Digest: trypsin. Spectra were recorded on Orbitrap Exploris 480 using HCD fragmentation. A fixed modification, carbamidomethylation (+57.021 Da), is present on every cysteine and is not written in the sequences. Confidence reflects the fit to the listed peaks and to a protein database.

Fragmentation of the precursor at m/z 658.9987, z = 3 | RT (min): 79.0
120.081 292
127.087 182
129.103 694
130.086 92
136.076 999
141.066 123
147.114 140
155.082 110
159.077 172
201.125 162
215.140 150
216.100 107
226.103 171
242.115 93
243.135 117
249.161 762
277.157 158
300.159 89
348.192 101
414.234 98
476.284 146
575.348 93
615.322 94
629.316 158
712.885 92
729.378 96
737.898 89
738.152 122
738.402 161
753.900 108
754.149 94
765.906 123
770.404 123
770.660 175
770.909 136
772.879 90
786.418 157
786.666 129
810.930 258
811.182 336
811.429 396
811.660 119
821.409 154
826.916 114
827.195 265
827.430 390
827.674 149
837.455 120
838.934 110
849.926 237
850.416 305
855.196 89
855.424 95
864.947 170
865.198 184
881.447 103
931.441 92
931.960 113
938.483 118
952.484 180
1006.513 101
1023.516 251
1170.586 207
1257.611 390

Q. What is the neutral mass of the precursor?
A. The neutral mass is 1973.974 Da, from (m/z − 1.00728) × 3.

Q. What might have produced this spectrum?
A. LYGPSSISFADDFVKNSK (99%)

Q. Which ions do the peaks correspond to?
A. 120.081 imm. F; 129.103 y1-H2O; 130.086 y1-NH3; 136.076 imm. Y; 147.114 y1; 242.115 internal GPS; 249.161 a2; 277.157 b2; 348.192 y3; 476.284 y4; 575.348 y5; 629.316 y11^2+; 729.378 y13^2+; 772.879 y14^2+; 821.409 y15^2+; 837.455 y7; 849.926 y16^2+; 931.441 y17^2+; 952.484 b9; 1023.516 b10; 1170.586 y10; 1257.611 y11